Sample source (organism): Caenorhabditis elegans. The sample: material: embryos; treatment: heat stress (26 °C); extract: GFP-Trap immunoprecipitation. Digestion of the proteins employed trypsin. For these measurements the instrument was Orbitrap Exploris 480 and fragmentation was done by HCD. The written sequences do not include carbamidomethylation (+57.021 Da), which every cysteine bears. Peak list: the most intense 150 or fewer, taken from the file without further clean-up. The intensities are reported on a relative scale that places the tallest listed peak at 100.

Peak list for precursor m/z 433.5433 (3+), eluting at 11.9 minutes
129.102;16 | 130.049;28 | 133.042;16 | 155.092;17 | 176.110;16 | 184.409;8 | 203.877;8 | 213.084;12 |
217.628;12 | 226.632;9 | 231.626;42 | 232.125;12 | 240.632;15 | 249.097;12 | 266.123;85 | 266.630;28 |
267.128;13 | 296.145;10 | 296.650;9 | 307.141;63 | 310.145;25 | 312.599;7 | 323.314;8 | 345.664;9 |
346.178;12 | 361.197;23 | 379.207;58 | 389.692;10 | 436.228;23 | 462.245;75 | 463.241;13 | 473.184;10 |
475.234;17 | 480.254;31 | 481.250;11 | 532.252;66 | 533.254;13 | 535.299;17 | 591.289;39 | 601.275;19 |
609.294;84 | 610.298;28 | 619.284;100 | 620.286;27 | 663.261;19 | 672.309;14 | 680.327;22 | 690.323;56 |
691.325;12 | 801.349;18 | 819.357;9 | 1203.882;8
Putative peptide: HQLTEASGS(-h2o)VCK (85%)
Error: -0.3 ppm | Intensity explained: 80% | Backbone bonds with an ion: 8 of 11 | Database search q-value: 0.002 | Order not shown by the fragments: H1-Q2, S9-V10, C11-K12
Fragment annotation: y(1)-H2O 129.102, immonium C(cam) 133.042, b(4)-H2O 2+ 231.626, b(4)-H2O 2+ isotope 232.125, b(4) 2+ 240.632, b(2)-NH3 249.097, b(2) 266.123, y(5) 2+ 266.630, b(2) isotope 267.128, b(5)-H2O 2+ 296.145, y(2) 307.141, y(6) 2+ 310.145, y(7) 2+ 345.664, b(3)-H2O 361.197, b(3) 379.207, b(4)-H2O 462.245, y(4) 475.234, b(4) 480.254, y(5) 532.252, y(5) isotope 533.254, b(5)-H2O 591.289, y(6)-H2O 601.275, b(5) 609.294, b(5) isotope 610.298, y(6) 619.284, y(6) isotope 620.286, y(7)-H2O 672.309, b(6) 680.327, y(7) 690.323, y(7) isotope 691.325, y(8)-H2O 801.349, y(8) 819.357